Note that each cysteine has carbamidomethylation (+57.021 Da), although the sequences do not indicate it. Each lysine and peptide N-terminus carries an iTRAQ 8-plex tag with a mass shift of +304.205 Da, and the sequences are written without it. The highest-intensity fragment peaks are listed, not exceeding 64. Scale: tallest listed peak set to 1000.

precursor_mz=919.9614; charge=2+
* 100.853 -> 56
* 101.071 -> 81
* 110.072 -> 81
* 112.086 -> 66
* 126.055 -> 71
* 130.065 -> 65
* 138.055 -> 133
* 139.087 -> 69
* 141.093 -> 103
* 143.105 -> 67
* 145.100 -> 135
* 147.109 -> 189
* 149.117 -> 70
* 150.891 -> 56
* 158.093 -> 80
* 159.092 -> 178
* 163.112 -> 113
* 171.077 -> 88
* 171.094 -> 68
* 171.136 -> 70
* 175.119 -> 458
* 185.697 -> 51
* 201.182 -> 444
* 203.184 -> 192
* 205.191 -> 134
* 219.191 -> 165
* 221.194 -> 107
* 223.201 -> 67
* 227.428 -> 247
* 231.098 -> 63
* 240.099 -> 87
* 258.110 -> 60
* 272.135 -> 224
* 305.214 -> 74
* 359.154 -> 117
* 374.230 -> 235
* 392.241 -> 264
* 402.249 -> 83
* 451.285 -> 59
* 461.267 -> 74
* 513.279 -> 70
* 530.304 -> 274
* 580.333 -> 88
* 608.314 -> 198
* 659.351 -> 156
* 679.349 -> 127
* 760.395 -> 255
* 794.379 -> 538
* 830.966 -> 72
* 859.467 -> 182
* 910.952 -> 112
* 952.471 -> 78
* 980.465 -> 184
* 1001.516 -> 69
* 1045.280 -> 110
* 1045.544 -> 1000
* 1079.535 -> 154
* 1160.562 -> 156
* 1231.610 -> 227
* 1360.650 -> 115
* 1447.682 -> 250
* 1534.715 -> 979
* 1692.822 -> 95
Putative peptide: SSEADWVTEQLNR
Certainty: 99%
PTMs: only the fixed ones | Calculated mass: 1837.9113 Da | Matched intensity: 58% | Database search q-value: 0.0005
Assignments:
m/z 175.119: y1
m/z 402.249: y3
m/z 530.304: y4
m/z 659.351: y5
m/z 760.395: y6
m/z 859.467: y7
m/z 1045.544: y8
m/z 1160.562: y9
m/z 1231.610: y10
m/z 1360.650: y11
m/z 1447.682: y12
m/z 392.241: b1
m/z 608.314: b3
m/z 679.349: b4
m/z 794.379: b5
m/z 980.465: b6
m/z 1079.535: b7
m/z 158.093: y1-17
m/z 272.135: y2-17
m/z 513.279: y4-17
m/z 461.267: b2-18
m/z 451.285: a2
m/z 580.333: a3
m/z 952.471: a6
m/z 910.952: parent-18(2+)
m/z 231.098: internal-TE
m/z 240.099: internal-EQ-18
m/z 258.110: internal-EQ
m/z 359.154: internal-TEQ
m/z 101.071: imm Q
m/z 112.086: imm R-17
m/z 159.092: imm W
m/z 305.214: whole tag

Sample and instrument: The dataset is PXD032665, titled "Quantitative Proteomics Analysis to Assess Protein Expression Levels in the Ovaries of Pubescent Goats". Material from Capra hircus was analysed. For digestion, trypsin was used. MS/MS acquired on Q Exactive HF.